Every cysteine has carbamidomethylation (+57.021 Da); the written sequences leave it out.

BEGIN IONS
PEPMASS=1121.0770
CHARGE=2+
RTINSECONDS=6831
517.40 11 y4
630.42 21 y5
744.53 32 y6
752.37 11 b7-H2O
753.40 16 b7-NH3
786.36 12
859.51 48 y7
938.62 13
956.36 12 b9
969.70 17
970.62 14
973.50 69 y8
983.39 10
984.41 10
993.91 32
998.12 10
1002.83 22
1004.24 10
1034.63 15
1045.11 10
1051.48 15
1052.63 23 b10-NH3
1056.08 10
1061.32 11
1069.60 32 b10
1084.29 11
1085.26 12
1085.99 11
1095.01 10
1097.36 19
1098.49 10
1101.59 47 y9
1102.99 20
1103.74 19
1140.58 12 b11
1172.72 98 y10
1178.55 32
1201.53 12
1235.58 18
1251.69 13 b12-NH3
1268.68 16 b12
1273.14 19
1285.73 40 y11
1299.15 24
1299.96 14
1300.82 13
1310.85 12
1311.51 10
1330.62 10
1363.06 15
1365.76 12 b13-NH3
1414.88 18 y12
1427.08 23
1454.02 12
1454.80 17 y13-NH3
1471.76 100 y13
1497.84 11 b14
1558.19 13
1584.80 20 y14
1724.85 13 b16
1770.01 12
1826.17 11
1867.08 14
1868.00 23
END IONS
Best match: VDLNNTIGEIAQNN[+0.9840]NLTQLR (confidence 90%)
Modifications: deamidation on N14; Precursor mass error: -0.1 ppm; Share of listed intensity explained: 53%; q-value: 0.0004; From protein: 2,3-bisphosphoglycerate-independent phosphoglycerate mutase (gpmI, P64269); Species: Staphylococcus aureus; Residues the ladder does not order: V1-T6, T17-R20

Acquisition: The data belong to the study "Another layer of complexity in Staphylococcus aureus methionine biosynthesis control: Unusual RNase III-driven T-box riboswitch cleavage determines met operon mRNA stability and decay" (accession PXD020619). The sample was prepared from Staphylococcus aureus subsp. aureus str. Newman. Conditions of this sample: strain: Newman; material: cells; medium: chemically defined medium without methionine; treatment: methionine addition after methionine deprivation; dose: 10 mM methionine; time: 60 min after methionine addition; method: Orbitrap Elite, label-free. Enzymatic digestion was performed using trypsin. These are CID spectra. MS2 resolution: low (0.5 m/z tolerance).